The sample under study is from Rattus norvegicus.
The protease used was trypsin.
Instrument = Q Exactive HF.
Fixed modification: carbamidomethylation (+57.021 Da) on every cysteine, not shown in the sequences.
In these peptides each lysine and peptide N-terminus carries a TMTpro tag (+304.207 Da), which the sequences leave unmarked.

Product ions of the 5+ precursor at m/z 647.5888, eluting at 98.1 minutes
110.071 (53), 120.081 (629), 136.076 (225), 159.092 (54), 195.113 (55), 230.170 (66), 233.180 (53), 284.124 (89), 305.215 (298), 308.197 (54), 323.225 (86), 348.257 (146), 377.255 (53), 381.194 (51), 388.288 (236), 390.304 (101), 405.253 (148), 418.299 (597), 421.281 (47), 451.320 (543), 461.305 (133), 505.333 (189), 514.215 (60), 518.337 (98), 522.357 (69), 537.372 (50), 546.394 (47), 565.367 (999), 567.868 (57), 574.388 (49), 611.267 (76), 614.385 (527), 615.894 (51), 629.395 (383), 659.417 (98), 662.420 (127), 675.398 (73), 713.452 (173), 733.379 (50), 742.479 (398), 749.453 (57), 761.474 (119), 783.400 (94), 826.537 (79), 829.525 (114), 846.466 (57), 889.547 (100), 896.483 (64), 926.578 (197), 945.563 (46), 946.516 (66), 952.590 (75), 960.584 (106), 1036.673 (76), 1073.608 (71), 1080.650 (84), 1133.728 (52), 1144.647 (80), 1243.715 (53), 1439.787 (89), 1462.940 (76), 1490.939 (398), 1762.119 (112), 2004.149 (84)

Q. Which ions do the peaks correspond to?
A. y1 (451.320), y2 (614.385), y3 (713.452), y4 (826.537), y6 (1036.673), y7 (1133.728), y8(2+) (615.894), b1 (418.299), b2 (565.367), b3 (662.420), b7 (1490.939), b12 (2004.149), a1 (390.304), a2 (537.372), a7 (1462.940), int PP (195.113), int PAD (284.124), int PPL (308.197), int PPW (381.194), int PPPL (405.253), int PPLL (421.281), int PADTE (514.215), int PPPLL (518.337), int IK (546.394), int PADTEP (611.267), int PWIK (829.525), int PPWIK (926.578), imm. F (120.081), imm. Y (136.076), imm. W (159.092), cleaved tag (305.215)

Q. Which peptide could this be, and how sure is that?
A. {"LFPPWIKPADTEPPPLLVYK": 0.99}